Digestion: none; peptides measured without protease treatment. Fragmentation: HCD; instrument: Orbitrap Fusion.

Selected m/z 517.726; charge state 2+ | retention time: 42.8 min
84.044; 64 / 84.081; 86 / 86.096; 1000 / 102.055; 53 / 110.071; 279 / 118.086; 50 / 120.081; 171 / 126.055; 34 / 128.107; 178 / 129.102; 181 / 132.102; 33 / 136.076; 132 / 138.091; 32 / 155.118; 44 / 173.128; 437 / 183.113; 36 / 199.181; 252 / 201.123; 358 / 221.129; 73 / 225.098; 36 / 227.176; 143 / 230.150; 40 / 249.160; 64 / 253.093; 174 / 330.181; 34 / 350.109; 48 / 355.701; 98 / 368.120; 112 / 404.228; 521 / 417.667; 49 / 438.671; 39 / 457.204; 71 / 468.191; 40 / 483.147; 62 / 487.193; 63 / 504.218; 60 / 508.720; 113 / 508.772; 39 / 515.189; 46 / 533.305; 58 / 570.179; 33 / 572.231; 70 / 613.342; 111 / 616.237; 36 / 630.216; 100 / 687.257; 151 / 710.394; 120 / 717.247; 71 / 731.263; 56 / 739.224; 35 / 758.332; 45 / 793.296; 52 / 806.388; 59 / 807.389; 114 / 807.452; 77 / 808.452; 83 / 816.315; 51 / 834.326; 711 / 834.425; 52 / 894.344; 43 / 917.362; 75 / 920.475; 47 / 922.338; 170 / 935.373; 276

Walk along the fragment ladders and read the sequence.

Precursor at m/z 517.726 and 2+, hence neutral mass 1033.437 Da.

y ions, from the C-terminus, starting at water plus a proton (19.018):
y1 118.086: +99.068 = V
y ion 457.204: +339.118 = an unassigned stretch
y ion 572.231: +115.027 = D
y ion 687.257: +115.026 = D
y ion 834.326: +147.069 = F
y ion 935.373: +101.047 = T
Beyond the last y ion, up to the whole peptide (MH+): 99.07 = V

b-ion series, N-terminus onward, starting at 1.007 (a proton):
b2 201.123: +200.116 = a gap that fits L/I + S, or T + V (order open)
b ion 917.362: +716.239 = an unassigned stretch
Delta (MH+ - H2O - last b): 99.07 = V

What the steps support is VTFDD{339.118}V; they leave the rest open.

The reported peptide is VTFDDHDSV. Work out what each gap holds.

Gap 339.118 -> HDS (339.118)
The peptide's calculated mass is 1033.435 Da.

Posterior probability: 99%
Fragment ions: Imm-H 110.071 | y1 118.086 | Imm-F 120.081 | a2 173.128 | b2-H2O 183.113 | b2 201.123 | b3-H2O 330.181 | int. DDH 368.120 | y7++ 417.667 | y4 457.204 | y8++ 468.191 | int. DDHD 483.147 | prec-H2O++ 508.720 | int. FDDH 515.189 | y5 572.231 | y6 687.257 | y7-H2O 816.315 | y7 834.326 | b8 917.362 | y8 935.373